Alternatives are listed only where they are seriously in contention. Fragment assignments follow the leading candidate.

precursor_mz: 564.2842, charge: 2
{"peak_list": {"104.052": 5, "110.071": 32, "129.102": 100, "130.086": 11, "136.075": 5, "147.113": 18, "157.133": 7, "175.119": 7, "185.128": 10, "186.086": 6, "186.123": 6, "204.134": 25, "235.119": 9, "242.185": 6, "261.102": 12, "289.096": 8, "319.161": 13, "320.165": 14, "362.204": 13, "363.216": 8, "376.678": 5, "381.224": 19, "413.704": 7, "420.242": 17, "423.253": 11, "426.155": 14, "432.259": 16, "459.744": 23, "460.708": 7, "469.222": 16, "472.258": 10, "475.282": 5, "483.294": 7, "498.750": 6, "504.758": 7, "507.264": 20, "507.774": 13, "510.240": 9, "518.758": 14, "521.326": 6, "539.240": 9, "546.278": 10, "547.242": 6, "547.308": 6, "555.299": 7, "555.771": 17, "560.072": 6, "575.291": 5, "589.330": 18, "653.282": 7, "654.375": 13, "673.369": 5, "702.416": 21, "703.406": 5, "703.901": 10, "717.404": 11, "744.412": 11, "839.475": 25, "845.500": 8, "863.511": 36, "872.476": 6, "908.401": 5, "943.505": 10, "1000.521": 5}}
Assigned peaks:
y1 +K	147.113
y2 +G	204.134
y4 +GT	362.204
y6 +NI	589.330
y7 +I	702.416
y8 +H	839.475
y8(2+)	420.242
y9(2+) +C(pam)	507.264
b2 +NC(pam)	289.096
b3 +H	426.155
b4 +I	539.240
b5 +N	653.282
y1-H2O	129.102
y1-NH3	130.086
y2-H2O	186.123
y9-NH3(2+)	498.750
a2	261.102
parent-NH3(2+)	555.771
Imm-H	110.071
Likeliest peptide: NC(pam)HINIGTGK
Assignment confidence: high, 90%
Formula: C46H78N16O15S
Monoisotopic mass: 1126.5553 Da
Mass error: -1.3 ppm
Share of listed intensity explained: 47%
Protein: GDP-L-fucose synthase (fcl, B2URI8)
Protein positions: 281-290
Species: Akkermansia muciniphila
Neutral mass: 1126.554 Da
Order not fixed by the main ion series: G7-T8

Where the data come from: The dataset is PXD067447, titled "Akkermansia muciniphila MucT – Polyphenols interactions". Material from Akkermansia muciniphila ATCC BAA-835 was analysed. Recorded for this sample: strain: MucT (ATCC BAA-835); material: cells; medium: basal medium; treatment: vehicle control; time: 12 h. The peptides result from digestion with trypsin. Peptides were fragmented with HCD and the spectra were recorded on Orbitrap Exploris 480.